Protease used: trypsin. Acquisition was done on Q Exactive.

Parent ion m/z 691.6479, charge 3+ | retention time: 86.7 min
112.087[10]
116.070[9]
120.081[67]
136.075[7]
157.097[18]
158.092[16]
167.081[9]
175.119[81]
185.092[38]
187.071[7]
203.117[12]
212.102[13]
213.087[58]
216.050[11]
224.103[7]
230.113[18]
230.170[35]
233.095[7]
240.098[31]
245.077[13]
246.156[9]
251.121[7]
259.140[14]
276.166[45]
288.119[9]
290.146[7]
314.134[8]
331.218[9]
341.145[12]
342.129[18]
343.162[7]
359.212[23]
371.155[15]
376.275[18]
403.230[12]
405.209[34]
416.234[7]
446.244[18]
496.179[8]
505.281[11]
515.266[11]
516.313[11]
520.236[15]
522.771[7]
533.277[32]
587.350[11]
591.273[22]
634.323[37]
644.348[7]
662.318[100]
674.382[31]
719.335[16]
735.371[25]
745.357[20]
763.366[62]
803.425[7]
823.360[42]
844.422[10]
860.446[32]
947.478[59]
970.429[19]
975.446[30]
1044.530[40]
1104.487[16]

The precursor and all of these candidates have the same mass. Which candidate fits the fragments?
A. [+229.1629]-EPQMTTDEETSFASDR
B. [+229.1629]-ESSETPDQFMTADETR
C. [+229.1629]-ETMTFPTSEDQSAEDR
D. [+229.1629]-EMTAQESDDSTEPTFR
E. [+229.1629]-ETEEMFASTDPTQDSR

B, peptide [+229.1629]-ESSETPDQFMTADETR. Series b and y, matched ions: 3 for A, 13 for B, 3 for C, 2 for D and 2 for E.

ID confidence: firm
Marked peaks: {"y1": 175.119, "y2": 276.166, "y3": 405.209, "y4": 520.236, "y5": 591.273, "y7": 823.360, "y8": 970.429, "b1": 359.212, "b2": 446.244, "b3": 533.277, "b4": 662.318, "b5": 763.366, "b7": 975.446, "y1-NH3": 158.092, "y2-NH3": 259.140, "b3-H2O": 515.266, "b5-H2O": 745.357, "a1": 331.218, "a3": 505.281, "a4": 634.323, "a5": 735.371, "int PD-CO": 185.092, "int AD": 187.071, "int PD": 213.087, "int MT": 233.095, "int DE": 245.077, "int TAD": 288.119, "int TPD": 314.134, "int PDQ": 341.145, "immonium R-NH3": 112.087, "immonium F": 120.081, "tag ion": 230.170}